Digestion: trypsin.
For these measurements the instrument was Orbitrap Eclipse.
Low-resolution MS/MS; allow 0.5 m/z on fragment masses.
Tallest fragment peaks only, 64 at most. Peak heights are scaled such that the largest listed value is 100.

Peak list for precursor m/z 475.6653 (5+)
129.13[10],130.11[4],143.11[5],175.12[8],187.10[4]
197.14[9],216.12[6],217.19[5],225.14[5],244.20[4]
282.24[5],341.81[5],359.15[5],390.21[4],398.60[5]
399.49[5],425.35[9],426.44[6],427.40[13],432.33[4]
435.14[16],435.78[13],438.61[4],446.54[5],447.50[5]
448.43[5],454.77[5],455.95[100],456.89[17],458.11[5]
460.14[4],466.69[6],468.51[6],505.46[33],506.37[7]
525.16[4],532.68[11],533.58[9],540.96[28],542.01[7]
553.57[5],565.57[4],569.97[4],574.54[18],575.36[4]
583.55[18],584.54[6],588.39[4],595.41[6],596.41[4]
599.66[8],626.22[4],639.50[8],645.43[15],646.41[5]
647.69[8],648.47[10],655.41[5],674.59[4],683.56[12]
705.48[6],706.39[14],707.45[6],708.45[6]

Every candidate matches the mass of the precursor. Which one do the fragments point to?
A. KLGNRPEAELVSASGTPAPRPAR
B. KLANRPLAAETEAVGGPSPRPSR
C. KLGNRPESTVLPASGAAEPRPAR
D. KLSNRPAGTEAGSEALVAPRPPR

B fits best. Matched b and y ion counts: 14 for A, 17 for B, 10 for C and 8 for D.

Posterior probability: 99%
Assignments: y9++ or b13+++ = 455.95, y10++ = 505.46, y11++ = 540.96, b11-H2O++ = 574.54, b5 or b11++ = 583.55, b4 = 427.40, b13++ = 683.56, y1 = 175.12